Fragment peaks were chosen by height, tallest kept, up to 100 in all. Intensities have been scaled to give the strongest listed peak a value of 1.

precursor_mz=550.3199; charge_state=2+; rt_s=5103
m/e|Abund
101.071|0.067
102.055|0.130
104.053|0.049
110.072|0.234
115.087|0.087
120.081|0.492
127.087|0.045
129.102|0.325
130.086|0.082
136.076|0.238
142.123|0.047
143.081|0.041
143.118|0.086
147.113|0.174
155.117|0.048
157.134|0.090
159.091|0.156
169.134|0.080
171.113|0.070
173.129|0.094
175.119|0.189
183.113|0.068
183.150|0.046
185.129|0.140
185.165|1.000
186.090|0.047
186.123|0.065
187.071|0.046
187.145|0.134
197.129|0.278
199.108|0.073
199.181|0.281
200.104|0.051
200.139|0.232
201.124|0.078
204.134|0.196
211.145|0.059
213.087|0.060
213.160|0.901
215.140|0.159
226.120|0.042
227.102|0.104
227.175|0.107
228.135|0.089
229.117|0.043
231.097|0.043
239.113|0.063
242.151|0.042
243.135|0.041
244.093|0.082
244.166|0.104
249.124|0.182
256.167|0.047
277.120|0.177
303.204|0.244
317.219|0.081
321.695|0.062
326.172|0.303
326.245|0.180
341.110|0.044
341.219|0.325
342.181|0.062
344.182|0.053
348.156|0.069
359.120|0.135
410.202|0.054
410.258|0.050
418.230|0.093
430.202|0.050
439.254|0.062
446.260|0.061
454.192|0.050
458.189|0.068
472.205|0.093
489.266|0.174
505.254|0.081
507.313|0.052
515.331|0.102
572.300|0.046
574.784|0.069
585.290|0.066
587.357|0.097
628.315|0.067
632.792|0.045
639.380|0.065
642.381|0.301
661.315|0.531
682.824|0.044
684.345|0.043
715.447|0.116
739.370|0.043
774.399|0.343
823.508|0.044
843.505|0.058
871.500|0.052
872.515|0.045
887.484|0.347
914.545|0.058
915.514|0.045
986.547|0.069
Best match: IVLIGDADVGK (confidence 0.99)
Precursor mass error: -2.9 ppm; Matched intensity: 38%; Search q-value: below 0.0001; From protein: Ras-related protein Rab-43 (DPMN_016624, A0A9D4ND89)
Peak identities: 147.11 y1; 204.13 y2; 303.20 y3; 418.23 y4; 489.27 y5; 661.32 y7; 774.40 y8; 887.48 y9; 986.55 y10; 213.16 b2; 326.25 b3; 129.10 y1-H2O; 130.09 y1-NH3; 186.12 y2-H2O; 185.17 a2; 244.09 int(GDA); 359.12 int(GDAD)
Probably mixed in: LTEIPVEIGK/2 at m/z 549.82, with 215.14 b2; 317.22 y3; 344.18 b3; 446.26 y4; 642.38 y6

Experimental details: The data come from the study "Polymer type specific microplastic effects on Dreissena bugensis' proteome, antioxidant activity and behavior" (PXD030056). The sample was taken from Dreissena rostriformis bugensis. Experimental condition: material: digestive gland. Cleaved with trypsin. MS instrument: Q Exactive HF-X.